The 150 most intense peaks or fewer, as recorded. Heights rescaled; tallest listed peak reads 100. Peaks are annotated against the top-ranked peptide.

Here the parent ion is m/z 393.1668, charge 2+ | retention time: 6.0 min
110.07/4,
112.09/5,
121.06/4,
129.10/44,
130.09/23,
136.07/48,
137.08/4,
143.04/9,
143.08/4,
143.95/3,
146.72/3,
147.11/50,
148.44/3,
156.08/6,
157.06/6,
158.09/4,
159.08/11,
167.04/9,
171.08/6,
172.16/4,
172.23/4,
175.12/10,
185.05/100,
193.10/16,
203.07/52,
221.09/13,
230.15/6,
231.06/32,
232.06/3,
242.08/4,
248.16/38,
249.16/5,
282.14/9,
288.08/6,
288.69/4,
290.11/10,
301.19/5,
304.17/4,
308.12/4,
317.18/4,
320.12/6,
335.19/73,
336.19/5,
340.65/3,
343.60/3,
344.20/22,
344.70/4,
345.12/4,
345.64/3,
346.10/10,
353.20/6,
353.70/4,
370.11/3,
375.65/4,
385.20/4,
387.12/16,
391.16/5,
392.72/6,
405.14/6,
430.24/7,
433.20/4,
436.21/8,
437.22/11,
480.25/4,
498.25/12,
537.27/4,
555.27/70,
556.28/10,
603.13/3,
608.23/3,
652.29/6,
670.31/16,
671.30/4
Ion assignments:
147.11: y(1) +K
248.16: y(2) +T
335.19: y(3) +S
498.25: y(4) +Y
555.27: y(5) +G
670.31: y(6) +D
231.06: b(2) +DD
288.08: b(3) +G
129.10: y(1)-H2O
130.09: y(1)-NH3
230.15: y(2)-H2O
317.18: y(3)-H2O
537.27: y(5)-H2O
652.29: y(6)-H2O
203.07: a(2)
193.10: int GY-CO
221.09: int GY
290.11: int GYS-H2O
308.12: int GYS
136.07: imm Y
137.08: imm Y+i
232.06: b(2)+i
249.16: y(2)+i
336.19: y(3)+i
556.28: y(5)+i
Candidates, best first:
1) DDGYSTK [high, 99%]
PTMs: none; Elemental formula: C32H48N8O15; Intensity explained: 60%; Backbone bonds with an ion: 6 of 6; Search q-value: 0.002

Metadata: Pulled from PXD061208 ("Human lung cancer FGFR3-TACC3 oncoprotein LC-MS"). The origin of the sample is Homo sapiens. The study looks for interaction partners that may mediate oncogenesis driven by the FGFR3-TACC3 fusion in lung cancer. FLAG immunoprecipitates from A549 cells expressing FGFR3 or one of two FGFR3-TACC3 fusion variants (FTS, FTL) were analysed by label-free quantitative proteomics. RIPA lysis, anti-FLAG M2 bead immunoprecipitation, FASP trypsin digestion; nanoLC (C18, 60 min gradient) on Orbitrap Exploris 480 with FAIMS (-40/-60 V), DDA HCD, label-free. Sample conditions: strain: A549; material: cell lysate immunoprecipitate; extract: anti-FLAG immunoprecipitation. Protease used: trypsin. Instrument and fragmentation method: Orbitrap Exploris 480, HCD.